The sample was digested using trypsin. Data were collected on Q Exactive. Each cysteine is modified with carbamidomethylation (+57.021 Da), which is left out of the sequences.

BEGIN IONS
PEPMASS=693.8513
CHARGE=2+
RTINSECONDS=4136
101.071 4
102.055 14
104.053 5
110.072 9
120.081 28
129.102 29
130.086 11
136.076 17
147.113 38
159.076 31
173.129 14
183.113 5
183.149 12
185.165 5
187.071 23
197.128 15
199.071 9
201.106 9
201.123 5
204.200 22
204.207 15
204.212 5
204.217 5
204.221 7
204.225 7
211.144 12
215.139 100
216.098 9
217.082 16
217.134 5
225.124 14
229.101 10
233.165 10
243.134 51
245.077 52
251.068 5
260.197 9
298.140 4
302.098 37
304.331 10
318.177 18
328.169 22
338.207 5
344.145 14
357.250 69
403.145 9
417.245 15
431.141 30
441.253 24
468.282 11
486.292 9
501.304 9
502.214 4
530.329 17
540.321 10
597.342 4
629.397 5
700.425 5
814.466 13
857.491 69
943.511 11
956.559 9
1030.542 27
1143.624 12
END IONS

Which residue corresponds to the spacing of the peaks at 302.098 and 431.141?
Gap of 129.043 observed, consistent with residue mass 129.043 for glutamate (E).

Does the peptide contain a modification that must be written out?
Nope.

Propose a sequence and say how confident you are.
{"DADEVPMVLVGNK": "99%"}

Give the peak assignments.
102.055 Imm-E | 104.053 Imm-M | 129.102 y1-18 | 130.086 y1-17 | 147.113 y1 | 159.076 a2 | 187.071 b2 | 302.098 b3 | 318.177 y3 | 328.169 VPM internal | 344.145 DEV internal | 403.145 a4 | 417.245 y4 | 431.141 b4 | 441.253 PMVL internal | 530.329 y5 | 540.321 PMVLV internal | 597.342 PMVLVG internal | 629.397 y6 | 857.491 y8 | 956.559 y9

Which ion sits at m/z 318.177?
The signal at m/z 318.177 is annotated y3: the last 3 residues (GNK), charge 1+.

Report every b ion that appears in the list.
b2, b3 and b4.